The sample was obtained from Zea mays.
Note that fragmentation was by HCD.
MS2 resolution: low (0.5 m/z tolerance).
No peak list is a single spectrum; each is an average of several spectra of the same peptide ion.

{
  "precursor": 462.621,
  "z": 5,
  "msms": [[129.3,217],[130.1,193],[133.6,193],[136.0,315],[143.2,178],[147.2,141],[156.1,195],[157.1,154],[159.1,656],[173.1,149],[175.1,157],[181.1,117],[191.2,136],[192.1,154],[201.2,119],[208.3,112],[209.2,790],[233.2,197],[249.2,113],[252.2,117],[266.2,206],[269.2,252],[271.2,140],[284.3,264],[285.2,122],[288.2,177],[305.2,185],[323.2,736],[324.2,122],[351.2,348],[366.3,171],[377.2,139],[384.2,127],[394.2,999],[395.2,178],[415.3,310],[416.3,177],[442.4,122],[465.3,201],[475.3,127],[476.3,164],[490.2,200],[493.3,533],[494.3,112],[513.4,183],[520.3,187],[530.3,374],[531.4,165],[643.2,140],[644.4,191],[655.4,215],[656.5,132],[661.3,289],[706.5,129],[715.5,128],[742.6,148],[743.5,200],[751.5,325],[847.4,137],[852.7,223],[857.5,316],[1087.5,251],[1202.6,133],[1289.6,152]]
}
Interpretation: AHNAVISDMRPGVNWMDMHK
Confidence in the match: high
Modified residues: none | Chemical formula: C98H153N31O28S3 | Calculated mass: 2308.0663 Da | Explained intensity: 51%
Fragment ions: [(147.2, "y1"), (159.1, "immonium W"), (181.1, "a2"), (191.2, "b2-H2O"), (208.3, "y3++"), (209.2, "b2"), (284.3, "y2"), (305.2, "b3-H2O"), (323.2, "b3"), (366.3, "a4 or b10+++"), (377.2, "b4-NH3"), (394.2, "b4"), (395.2, "b4 iso1"), (415.3, "y3"), (465.3, "a5"), (475.3, "b5-H2O"), (493.3, "b5"), (494.3, "b5 iso1"), (530.3, "y4"), (531.4, "y4 iso1"), (661.3, "y5"), (751.5, "y12++"), (847.4, "y6"), (852.7, "y14++")]